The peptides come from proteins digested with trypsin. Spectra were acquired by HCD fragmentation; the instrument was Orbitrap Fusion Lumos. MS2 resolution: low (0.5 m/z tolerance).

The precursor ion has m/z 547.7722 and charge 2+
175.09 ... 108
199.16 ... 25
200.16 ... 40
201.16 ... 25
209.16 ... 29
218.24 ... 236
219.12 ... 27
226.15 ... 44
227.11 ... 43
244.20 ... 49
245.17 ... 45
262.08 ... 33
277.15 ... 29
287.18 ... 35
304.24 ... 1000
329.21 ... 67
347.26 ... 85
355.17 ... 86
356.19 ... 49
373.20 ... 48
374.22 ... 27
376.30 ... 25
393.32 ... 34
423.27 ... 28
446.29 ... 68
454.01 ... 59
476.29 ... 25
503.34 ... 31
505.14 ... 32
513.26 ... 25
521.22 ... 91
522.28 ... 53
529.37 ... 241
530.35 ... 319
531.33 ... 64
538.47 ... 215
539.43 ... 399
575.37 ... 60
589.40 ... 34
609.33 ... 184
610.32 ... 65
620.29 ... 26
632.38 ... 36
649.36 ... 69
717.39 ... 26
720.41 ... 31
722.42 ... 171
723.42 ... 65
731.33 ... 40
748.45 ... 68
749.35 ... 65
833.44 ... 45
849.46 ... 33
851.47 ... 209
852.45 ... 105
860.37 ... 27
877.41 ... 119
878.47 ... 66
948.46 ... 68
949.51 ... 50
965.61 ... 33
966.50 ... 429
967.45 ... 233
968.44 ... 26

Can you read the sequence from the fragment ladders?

Charge 2+ and m/z 547.7722 put the neutral mass of the precursor at 1093.530 Da.

y ions, from the C-terminus, starting at water plus a proton (19.018):
y2 218.24: +199.22 = maybe A + K/Q; order not shown
y3 347.26: +129.02 = E
y4 446.29: +99.03 = V
y5 575.37: +129.08 = E
y6 722.42: +147.05 = F
y7 851.47: +129.05 = E
y8 966.50: +115.03 = D
What is left from the last y ion to MH+: 128.04 = K/Q

b ions in order from the N-terminus, measured from a proton (1.007):
b2 244.20: +243.19 = maybe D + K/Q, or E + N, or G + W, or R + S; order not shown
b3 373.20: +129.00 = E
b5 649.36: +276.16 = maybe E + F, or E + M(+15.99), or L/I + Y; order not shown
b6 748.45: +99.09 = V
b7 877.41: +128.96 = E
Taking water and the last b ion from MH+ leaves 199.12 = maybe A + K/Q; order not shown

Partial sequence: (K/Q)DEFEVE[199.22 Da].

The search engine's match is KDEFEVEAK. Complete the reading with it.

AK accounts for the 199.22 gap (calc. 199.132).
Its calculated mass is 1093.529 Da, and the precursor gives 1093.530.

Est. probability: 99%
Ions assigned:
200.16  y2-H2O
218.24  y2
226.15  b2-H2O
244.20  b2
329.21  y3-H2O
347.26  y3
355.17  b3-H2O
373.20  b3
446.29  y4
503.34  b4-NH3
575.37  y5
632.38  b5-NH3
649.36  b5
720.41  a6
722.42  y6
723.42  y6 isotope
731.33  b6-NH3
748.45  b6
833.44  y7-H2O
849.46  a7
851.47  y7
852.45  y7 isotope
860.37  b7-NH3
877.41  b7
878.47  b7 isotope
966.50  y8
967.45  y8 isotope